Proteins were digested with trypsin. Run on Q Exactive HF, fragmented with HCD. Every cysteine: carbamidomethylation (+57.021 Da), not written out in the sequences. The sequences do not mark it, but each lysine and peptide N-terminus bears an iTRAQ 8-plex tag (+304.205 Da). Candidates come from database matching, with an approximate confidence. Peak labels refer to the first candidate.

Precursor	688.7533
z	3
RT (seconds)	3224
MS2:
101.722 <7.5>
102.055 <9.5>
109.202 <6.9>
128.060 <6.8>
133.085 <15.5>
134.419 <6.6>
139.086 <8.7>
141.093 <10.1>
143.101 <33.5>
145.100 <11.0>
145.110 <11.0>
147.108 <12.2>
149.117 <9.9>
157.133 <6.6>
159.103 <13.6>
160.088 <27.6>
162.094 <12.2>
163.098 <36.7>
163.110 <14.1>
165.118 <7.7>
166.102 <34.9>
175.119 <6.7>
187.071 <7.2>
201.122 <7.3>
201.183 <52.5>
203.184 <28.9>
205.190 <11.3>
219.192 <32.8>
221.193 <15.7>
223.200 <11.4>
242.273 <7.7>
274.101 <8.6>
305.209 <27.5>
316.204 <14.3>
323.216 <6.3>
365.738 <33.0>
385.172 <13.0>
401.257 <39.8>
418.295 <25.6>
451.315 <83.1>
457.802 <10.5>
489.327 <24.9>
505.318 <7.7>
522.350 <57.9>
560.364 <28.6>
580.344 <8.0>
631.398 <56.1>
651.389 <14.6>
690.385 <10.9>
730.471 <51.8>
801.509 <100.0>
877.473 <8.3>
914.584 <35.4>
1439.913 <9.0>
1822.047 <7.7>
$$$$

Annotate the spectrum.
y1 (451.32); y2 (522.35); y3 (651.39); b1 (418.30); b2 (489.33); b3 (560.36); b4 (631.40); b5 (730.47); b6 (801.51); b7 (914.58); y2-NH3 (505.32); int(GE) (187.07); int(IS) (201.12); int(SGE) (274.10); immonium E (102.06); whole tag (305.21)

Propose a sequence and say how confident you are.
- LAAAVALISGEIEAK (firm)

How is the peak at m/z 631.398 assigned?
m/z 631.398 is b4: the first 4 residues (LAAA), charge 1+.

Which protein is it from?
Putative acyl-carrier-protein (MAE_59950, B0JJW3), residues 44 to 58.

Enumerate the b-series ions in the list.
b1, b2, b3, b4, b5, b6 and b7.

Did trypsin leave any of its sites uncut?
No missed sites.